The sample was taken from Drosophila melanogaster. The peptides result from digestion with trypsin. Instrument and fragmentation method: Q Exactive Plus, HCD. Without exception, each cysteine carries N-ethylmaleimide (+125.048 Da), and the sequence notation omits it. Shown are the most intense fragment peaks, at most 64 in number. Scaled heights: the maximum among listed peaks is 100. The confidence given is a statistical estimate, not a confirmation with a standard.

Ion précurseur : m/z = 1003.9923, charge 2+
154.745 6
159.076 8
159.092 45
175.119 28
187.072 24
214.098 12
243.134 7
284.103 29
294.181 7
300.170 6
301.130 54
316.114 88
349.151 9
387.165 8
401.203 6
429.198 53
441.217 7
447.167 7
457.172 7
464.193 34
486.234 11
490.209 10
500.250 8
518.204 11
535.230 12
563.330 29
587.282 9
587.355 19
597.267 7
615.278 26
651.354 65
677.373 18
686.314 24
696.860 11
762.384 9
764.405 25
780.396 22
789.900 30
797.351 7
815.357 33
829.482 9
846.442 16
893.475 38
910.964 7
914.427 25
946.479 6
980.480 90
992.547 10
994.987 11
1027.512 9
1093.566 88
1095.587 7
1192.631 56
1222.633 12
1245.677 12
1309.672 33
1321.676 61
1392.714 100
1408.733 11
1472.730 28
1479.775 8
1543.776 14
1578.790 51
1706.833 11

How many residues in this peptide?
17 amino acid residues.

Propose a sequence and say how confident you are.
DAELWAEVLSESNPYKR
Reliability: 0.99

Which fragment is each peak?
y12 (1392.714); y8 (980.480); b3 (316.114); y9 (1093.566); y11 (1321.676); y10 (1192.631); b4 (429.198); y13 (1578.790); W immonium (159.092); b7 (815.357); y13^2 (789.900); y4 (563.330); y1 (175.119); b5 (615.278); b8 (914.427); y6 (764.405); b6 (686.314); b2 (187.072); y5 (677.373); y14^2 (846.442); int(WAEV) (486.234); y12^2 (696.860); p-H2O^2 (994.987); a5 (587.282); b9 (1027.512); a2 (159.076); int(WAE) (387.165); int(AELW) (500.250); b5-H2O (597.267); y15^2 (910.964); int(EL) (243.134); b7-H2O (797.351); a4 (401.203); y16^2 (946.479); int(LW) (300.170)

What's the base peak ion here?
mz=1392.714; ion=y12; description=the last 12 residues (AEVLSESNPYKR), charge 1+